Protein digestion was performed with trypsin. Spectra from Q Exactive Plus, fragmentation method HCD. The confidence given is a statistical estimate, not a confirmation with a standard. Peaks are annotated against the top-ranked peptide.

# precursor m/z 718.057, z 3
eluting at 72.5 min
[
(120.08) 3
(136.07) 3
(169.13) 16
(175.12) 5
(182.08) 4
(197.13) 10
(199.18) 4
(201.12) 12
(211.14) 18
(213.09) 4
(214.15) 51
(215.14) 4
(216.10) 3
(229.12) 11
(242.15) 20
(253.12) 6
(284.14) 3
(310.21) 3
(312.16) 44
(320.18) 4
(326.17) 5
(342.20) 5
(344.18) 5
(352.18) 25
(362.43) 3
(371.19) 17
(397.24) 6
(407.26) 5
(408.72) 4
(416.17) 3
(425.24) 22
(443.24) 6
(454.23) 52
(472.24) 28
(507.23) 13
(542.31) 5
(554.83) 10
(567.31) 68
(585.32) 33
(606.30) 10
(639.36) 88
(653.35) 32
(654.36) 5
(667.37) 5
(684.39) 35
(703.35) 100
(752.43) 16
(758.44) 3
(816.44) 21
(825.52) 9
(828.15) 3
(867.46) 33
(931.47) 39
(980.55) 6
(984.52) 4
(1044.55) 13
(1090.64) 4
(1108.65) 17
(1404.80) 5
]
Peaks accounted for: y1 +R (175.12), y4 +GM(ox)Q (507.23), y5 +V (606.30), y6 +P (703.35), y6++ (352.18), y7 +L (816.44), y7++ (408.72), y8 +D (931.47), y9 +I (1044.55), b2 +(cam)-AL (242.15), b3 +E (371.19), b4 +T (472.24), b5 +L (585.32), b6 +V (684.39), y5-CH4SO (542.31), y6-CH4SO (639.36), y6-CH4SO++ (320.18), y8-CH4SO (867.46), y9-CH4SO (980.55), b4-H2O (454.23), b5-H2O (567.31), a2 (214.15), int VP-CO (169.13), int VP (197.13), int DI-CO (201.12), int LP (211.14), int TL (215.14), int DI (229.12), int LVP (310.21), int PVD (312.16), int DLP (326.17), int DII (342.20), int LET (344.18), int PVDI (425.24), int PVDIID (653.35)
Call: (cam)-ALETLVPVDIIDLPVGM(ox)QR (confidence 0.75)
Observed mass: 2151.149 Da